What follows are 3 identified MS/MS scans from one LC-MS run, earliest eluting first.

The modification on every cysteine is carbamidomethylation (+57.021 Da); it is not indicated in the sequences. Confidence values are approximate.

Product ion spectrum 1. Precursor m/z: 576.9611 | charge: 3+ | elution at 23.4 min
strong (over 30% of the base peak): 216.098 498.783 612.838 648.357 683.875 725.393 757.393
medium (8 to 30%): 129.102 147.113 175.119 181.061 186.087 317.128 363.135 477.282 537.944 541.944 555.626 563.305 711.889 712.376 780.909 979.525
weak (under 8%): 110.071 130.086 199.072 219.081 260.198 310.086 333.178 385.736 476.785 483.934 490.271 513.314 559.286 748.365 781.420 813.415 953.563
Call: SQM[Oxidation]AAVEPERTPLQR
Probability: 0.99
Fragment ions:
- y12++, 683.875
- y13-CH4SO++, 725.393
- y13++, 757.393
- y11++, 648.357
- b2+, 216.098
- y10++, 612.838
- y8++, 498.783
- y9++, 563.305
- y1+, 175.119
- precursor-CH4SO+++, 555.626
- y8-NH3+, 979.525
- b3+, 363.135
- b2-NH3+, 199.072
- y6++, 385.736
- y8-NH3++, 490.271
- internal-M[Oxidation]A, 219.081
- y4+, 513.314

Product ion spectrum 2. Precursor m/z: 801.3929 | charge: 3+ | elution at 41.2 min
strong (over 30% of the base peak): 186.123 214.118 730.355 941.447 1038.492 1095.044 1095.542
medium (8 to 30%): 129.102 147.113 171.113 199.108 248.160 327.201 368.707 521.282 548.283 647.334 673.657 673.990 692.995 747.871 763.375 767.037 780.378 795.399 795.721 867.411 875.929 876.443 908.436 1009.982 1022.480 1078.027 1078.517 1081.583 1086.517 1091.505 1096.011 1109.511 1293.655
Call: NVLGHMQQGGSPTPFDRNFATK
Probability: 0.99
Fragment ions:
- y9+, 1095.542
- a2+, 186.123
- y19++, 1038.492
- b2+, 214.118
- y20++, 1095.044
- y20+++, 730.355
- y17++, 941.447
- precursor-NH3+++, 795.721
- y9++, 548.283
- y1+, 147.113
- y9-NH3+, 1078.517
- y11++, 647.334
- y2+, 248.160
- b11+, 1109.511
- y11+, 1293.655
- y18++, 1009.982
- b11-H2O+, 1091.505
- y16++, 875.929
- internal-PT, 199.108
- y1-H2O+, 129.102
- b3+, 327.201
- precursor-H2O+++, 795.399
- b8+, 908.436
- b10+, 1022.480
- internal-LG, 171.113
- b7+, 780.378
- y21+++, 763.375
- y6++, 368.707
- y20-NH3++, 1086.517
- b5+, 521.282
- y14++, 747.871
- y16-NH3++, 867.411

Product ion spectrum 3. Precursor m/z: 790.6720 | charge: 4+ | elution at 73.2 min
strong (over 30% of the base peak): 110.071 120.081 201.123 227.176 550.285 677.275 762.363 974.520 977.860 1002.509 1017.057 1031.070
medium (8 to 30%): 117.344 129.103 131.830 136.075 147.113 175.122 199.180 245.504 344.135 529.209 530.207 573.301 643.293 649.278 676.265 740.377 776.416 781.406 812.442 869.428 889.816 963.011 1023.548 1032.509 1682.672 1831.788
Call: DITYFIQQLLRDREVGIPPEQSLETAK
Probability: 0.90
Fragment ions:
- b17++, 1031.070
- y10++, 550.285
- y25+++, 977.860
- y9+, 1002.509
- a2+, 201.123
- b16++, 974.520
- internal-LL, 227.176
- immonium F, 120.081
- internal-LL-CO, 199.180
- y1+, 147.113
- y7+, 776.416
- y17++, 963.011
- y1-H2O+, 129.103
- y23+++, 889.816
- immonium Y, 136.075

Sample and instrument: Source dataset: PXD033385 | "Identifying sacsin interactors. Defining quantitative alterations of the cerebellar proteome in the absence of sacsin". The study covers Homo sapiens and Mus musculus. Recorded for this sample: strain: C57BL/6; material: cerebellum; genotype: wild type; extract: whole tissue lysate (8 M urea); method: Orbitrap Exploris 480. Peptides were produced with trypsin as the protease. Fragmentation | HCD.